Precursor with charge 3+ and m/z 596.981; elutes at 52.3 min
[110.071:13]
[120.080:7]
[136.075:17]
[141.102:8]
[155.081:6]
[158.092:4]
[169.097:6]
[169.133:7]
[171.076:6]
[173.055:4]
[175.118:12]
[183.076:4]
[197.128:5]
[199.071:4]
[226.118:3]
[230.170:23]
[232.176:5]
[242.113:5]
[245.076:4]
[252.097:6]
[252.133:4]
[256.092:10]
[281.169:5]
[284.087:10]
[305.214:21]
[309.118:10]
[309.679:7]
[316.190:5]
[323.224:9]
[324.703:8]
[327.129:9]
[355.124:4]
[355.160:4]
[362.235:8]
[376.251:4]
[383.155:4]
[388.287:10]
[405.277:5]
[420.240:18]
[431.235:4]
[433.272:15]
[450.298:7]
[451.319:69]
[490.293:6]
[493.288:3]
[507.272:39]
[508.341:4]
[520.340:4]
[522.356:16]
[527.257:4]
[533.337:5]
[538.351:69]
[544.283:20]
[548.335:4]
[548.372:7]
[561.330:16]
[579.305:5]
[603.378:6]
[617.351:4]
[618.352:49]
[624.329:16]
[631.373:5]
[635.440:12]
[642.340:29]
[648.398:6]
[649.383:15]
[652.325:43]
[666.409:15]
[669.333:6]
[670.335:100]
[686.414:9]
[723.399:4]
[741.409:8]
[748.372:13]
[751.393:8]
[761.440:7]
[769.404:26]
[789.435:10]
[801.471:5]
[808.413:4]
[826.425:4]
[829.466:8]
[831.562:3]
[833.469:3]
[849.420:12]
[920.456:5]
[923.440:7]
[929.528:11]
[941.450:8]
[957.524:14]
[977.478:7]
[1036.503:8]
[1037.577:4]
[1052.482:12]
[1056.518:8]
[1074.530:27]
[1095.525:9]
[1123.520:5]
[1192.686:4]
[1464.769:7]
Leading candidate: [TMTpro]-GAQGPPGATGFP[Oxidation]GAAGR - fairly confident, 90%
Modified residues: a TMTpro tag on the N-terminus and oxidation on P12; Molecular formula: C71[13C]7H122N22[15N]2O24; Share of listed intensity explained: 22%; Cleavages seen: 12 of 16; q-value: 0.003; Protein match: Collagen alpha-1(II) chain (Col2a1, P28481); Protein's organism: Mus musculus; Neutral mass: 1787.921 Da; Order not fixed by the main ion series: G10-F11, G13-G16
Fragment assignments: 175.118 is y1 | 431.235 is y5 | 544.283 is y6 | 748.372 is y8 | 849.420 is y9 | 920.456 is y10 | 977.478 is y11 | 1074.530 is y12 | 362.235 is b1 | 433.272 is b2 | 561.330 is b3 | 618.352 is b4 | 158.092 is y1-NH3 | 527.257 is y6-NH3 | 1056.518 is y12-H2O | 405.277 is a2 | 533.337 is a3 | 226.118 is int PGA | 242.113 is int P[Oxidation]GA | 252.133 is int GPP | 120.080 is imm(F) | 305.214 is cleaved tag

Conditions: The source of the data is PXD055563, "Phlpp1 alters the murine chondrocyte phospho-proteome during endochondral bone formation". Sample: Mus musculus. Proteolysis: trypsin. Instrument | Orbitrap Fusion Lumos.